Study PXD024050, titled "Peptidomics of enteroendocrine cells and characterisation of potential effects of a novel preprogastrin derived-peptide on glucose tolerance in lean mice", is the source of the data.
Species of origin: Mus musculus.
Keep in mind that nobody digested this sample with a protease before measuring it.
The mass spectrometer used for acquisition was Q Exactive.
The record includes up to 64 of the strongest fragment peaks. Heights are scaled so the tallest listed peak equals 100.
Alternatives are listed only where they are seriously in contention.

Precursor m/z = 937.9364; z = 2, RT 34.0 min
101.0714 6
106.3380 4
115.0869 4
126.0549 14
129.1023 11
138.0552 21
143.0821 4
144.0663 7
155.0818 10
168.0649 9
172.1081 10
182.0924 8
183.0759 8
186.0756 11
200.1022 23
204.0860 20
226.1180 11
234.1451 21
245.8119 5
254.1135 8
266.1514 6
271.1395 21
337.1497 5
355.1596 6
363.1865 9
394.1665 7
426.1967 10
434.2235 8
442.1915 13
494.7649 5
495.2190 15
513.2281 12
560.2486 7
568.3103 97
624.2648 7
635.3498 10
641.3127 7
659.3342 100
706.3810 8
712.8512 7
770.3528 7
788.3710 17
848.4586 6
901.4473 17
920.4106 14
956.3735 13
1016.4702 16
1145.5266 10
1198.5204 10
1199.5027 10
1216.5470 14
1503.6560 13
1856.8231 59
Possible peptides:
1) QAATGTEAEDLEPQAESK, probability 99%
Chemical formula: C76H123N21O34
Precursor error: +2.2 ppm
Bond coverage: 11 of 17
Measured neutral mass: 1873.858 Da
Residues whose order the peaks leave open: Q1-A2, G5-A8, P13-Q14, S17-K18
Fragment ions: a1 101.0714; int. AA-CO 115.0869; y1-H2O 129.1023; int. AA 143.0821; a2 172.1081; b2-H2O 182.0924; b2-NH3 183.0759; b2 200.1022; int. PQ 226.1180; y2 234.1451; b3-NH3 254.1135; b3 271.1395; b4-NH3 355.1596; y3 363.1865; int. EPQA 426.1967; y4 434.2235; b6-NH3 513.2281; y6-H2O 641.3127; y6 659.3342; y7-H2O 770.3528; y7 788.3710; y8 901.4473; y9 1016.4702; y10 1145.5266; b12-H2O 1198.5204; b12-NH3 1199.5027; b12 1216.5470; y14 1503.6560